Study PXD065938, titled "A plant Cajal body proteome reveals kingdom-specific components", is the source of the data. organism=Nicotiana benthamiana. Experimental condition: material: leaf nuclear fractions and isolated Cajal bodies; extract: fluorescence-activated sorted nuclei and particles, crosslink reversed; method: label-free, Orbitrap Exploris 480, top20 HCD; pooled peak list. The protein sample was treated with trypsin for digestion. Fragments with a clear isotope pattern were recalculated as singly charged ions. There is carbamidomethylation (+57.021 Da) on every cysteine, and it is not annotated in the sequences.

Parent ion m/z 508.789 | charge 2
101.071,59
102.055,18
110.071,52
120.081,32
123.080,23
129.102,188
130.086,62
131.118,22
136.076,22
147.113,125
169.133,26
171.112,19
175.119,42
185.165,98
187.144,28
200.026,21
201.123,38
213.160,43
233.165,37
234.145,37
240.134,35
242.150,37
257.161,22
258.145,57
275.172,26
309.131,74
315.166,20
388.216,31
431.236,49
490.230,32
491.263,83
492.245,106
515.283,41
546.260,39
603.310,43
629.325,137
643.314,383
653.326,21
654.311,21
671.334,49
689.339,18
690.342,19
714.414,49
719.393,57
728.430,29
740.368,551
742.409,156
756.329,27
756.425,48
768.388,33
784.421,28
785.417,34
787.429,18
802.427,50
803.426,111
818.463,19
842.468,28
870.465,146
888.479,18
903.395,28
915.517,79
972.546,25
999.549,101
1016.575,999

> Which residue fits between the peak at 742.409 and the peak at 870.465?
The match is glutamine (Q): gap 128.056, residue mass 128.059.

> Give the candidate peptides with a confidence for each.
TLREEIQK
Confidence: 99%
Not ruled out: n/a

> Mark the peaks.
147.113 is y(1)+, 275.172 is y(2)+, 915.517 is y(7)+, 629.325 is b(5)+, 315.166 is b(5)++, 742.409 is b(6)+, 870.465 is b(7)+, 129.102 is y(1)-H2O+, 130.086 is y(1)-NH3+, 257.161 is y(2)-H2O+, 258.145 is y(2)-NH3+, 785.417 is y(6)-NH3+, 187.144 is a(2)+, 714.414 is a(6)+, 842.468 is a(7)+, 1016.575 is precursor+, 101.071 is Q immonium, 102.055 is E immonium